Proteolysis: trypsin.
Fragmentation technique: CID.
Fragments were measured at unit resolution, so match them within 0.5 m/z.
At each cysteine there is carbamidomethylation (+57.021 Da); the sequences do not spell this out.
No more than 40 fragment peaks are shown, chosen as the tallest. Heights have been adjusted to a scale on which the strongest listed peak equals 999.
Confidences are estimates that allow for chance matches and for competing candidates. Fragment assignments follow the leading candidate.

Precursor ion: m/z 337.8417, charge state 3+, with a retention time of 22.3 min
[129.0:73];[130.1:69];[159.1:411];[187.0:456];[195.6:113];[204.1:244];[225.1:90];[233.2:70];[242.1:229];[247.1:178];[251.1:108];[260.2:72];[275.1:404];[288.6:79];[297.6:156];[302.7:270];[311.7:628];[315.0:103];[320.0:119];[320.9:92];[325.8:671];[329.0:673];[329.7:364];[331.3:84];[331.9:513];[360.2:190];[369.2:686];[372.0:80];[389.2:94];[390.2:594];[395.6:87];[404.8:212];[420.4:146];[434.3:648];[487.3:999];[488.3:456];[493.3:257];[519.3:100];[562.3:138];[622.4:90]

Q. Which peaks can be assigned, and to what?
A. 129.0 y(1)-H2O, 195.6 y(4) 2+, 204.1 y(2), 233.2 b(2)-H2O, 247.1 b(4) 2+, 251.1 b(2), 260.2 y(5) 2+, 275.1 y(3), 302.7 b(5)-H2O 2+, 311.7 b(5) 2+, 331.9 precursor-H2O 3+, 360.2 b(6)-H2O 2+, 369.2 b(6) 2+, 390.2 y(4), 395.6 b(7)-H2O 2+, 404.8 b(7) 2+, 493.3 b(4), 519.3 y(5), 622.4 b(5)

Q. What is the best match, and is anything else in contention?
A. LHLEEDAGK (confidence 99%)

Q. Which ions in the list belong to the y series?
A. y2, y3, y4 and y5.

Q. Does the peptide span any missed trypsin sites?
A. Zero.

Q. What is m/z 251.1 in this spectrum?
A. Assignment for m/z 251.1: b(2), i.e. the first 2 residues (LH), charge 1+.